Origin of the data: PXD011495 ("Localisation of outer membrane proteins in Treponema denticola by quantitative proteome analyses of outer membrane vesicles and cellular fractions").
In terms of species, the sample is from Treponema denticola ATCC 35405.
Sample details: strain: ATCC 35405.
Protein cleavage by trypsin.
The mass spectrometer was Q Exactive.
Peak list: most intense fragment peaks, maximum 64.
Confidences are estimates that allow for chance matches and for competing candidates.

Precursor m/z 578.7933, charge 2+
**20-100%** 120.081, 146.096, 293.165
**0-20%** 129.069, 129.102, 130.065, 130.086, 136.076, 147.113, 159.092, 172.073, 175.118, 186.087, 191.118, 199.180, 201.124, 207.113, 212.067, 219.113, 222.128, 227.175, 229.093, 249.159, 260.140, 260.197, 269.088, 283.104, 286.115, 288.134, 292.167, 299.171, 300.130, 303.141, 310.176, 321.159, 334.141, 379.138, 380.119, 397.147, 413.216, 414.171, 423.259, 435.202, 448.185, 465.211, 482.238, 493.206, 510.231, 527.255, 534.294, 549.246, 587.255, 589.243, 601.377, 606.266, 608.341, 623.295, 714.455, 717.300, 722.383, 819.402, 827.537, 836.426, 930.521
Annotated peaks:
* 147.113 = y1
* 310.176 = y2
* 423.259 = y3
* 608.341 = y5
* 722.383 = y6
* 836.426 = y7
* 321.159 = b2
* 435.202 = b3
* 549.246 = b4
* 606.266 = b5
* 129.102 = y1-H2O
* 130.086 = y1-NH3
* 292.167 = y2-H2O
* 534.294 = y4-NH3
* 819.402 = y7-NH3
* 589.243 = b5-NH3
* 717.300 = b6-NH3
* 146.096 = a1
* 293.165 = a2
* 172.073 = int. NG
* 186.087 = int. GQ
* 229.093 = int. NN
* 286.115 = int. NNG
* 299.171 = int. GQL
* 300.130 = int. NGQ
* 413.216 = int. NGQL
* 414.171 = int. NNGQ
* 120.081 = imm. F
* 136.076 = imm. Y
Leading candidate: [Delta:H(2)C(2)]-FFNNGQLYK
Conf.: strong
Theoretical neutral mass: 1155.5713 Da | Error: +0.7 ppm | Intensity explained: 80% | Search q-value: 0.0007 | Source protein: Oligopeptide/dipeptide ABC transporter, periplasmic peptide-binding protein, putative (TDE_0985, Q73P15) | Protein positions: 232-240 | Organism: Treponema denticola | Measured neutral mass: 1155.572 Da